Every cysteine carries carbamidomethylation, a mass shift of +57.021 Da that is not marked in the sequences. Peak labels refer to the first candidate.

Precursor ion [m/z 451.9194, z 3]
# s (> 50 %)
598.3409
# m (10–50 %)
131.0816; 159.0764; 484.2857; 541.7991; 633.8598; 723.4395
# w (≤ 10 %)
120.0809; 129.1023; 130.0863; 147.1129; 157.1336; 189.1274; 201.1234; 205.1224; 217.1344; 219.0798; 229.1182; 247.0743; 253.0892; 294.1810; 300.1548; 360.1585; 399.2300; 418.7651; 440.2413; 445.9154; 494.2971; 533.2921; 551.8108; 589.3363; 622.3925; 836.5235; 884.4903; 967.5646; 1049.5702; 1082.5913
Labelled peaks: 147.1129 y_1 | 294.1810 y_2 | 494.2971 y_4 | 622.3925 y_5 | 723.4395 y_6 | 836.5235 y_7 | 418.7651 y_7(2+) | 967.5646 y_8 | 484.2857 y_8(2+) | 1082.5913 y_9 | 541.7991 y_9(2+) | 598.3409 y_10(2+) | 399.2300 y_10(3+) | 633.8598 y_11(2+) | 159.0764 b_2 | 129.1023 y_1-H2O | 130.0863 y_1-NH3 | 589.3363 y_10-H2O(2+) | 131.0816 a_2 | 445.9154 precursor-H2O(3+) | 201.1234 int SI | 219.0798 int DM-CO | 229.1182 int ID | 247.0743 int DM | 300.1548 int AID | 360.1585 int IDM | 120.0809 F immonium
Rank 1: SAIDMLTKSIFK
Probability correct: 99%
Modifications: none | Elemental formula: C61H104N14O18S | Calculated monoisotopic mass: 1352.7374 Da

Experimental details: Sample details: run type: standard. These are HCD spectra. These are synthetic peptides, not a digest.